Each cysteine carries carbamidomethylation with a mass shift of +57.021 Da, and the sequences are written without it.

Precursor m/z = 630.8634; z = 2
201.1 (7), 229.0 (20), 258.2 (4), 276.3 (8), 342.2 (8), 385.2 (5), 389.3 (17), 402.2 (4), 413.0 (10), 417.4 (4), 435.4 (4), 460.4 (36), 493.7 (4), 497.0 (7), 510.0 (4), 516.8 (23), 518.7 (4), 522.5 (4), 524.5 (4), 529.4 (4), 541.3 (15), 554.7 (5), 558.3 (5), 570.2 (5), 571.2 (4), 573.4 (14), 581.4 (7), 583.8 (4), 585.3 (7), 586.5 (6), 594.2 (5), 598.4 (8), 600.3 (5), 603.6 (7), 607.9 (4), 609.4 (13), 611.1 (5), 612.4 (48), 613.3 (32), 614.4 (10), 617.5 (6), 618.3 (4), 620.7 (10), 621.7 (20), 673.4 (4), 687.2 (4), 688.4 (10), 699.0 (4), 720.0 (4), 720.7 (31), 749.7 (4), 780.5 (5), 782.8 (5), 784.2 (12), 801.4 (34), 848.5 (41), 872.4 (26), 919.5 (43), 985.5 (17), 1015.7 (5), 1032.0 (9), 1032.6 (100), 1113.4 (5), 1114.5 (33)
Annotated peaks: 276.3 (y2 +EK), 389.3 (y3 +L), 573.4 (y5 +LA), 720.7 (y6 +F), 848.5 (y7 +Q), 919.5 (y8 +A), 1032.6 (y9 +L), 516.8 (y9^2+), 581.4 (y10^2+ +E), 229.0 (b2 +VE), 342.2 (b3 +L), 541.3 (b5 +AQ), 688.4 (b6 +F), 801.4 (b7 +L), 872.4 (b8 +A), 985.5 (b9 +L), 1114.5 (b10 +E), 258.2 (y2-H2O), 1015.7 (y9-NH3), 201.1 (a2), 385.2 (a4), 460.4 (y4 or y8^2+), 621.7 (precursor-H2O^2+)
Peptide matches:
1. VELAQFLALEK 99%
Modified residues: none; Elemental formula: C59H97N13O17; Mass error: -0.2 ppm; Matched intensity: 63%; Source protein: Kinesin-like protein (Tb06.28P18.680, Q585N4); Residues: 484-494; Measured neutral mass: 1259.712 Da

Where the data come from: Species of origin: Trypanosoma brucei. Sample conditions: material: bloodstream-form cells, affinity-purified protein complexes; extract: tandem affinity purification eluate. The peptides result from digestion with trypsin. Precursors were fragmented using CID; instrument: LTQ Orbitrap. Fragment masses are of low resolution, good to about 0.5 m/z.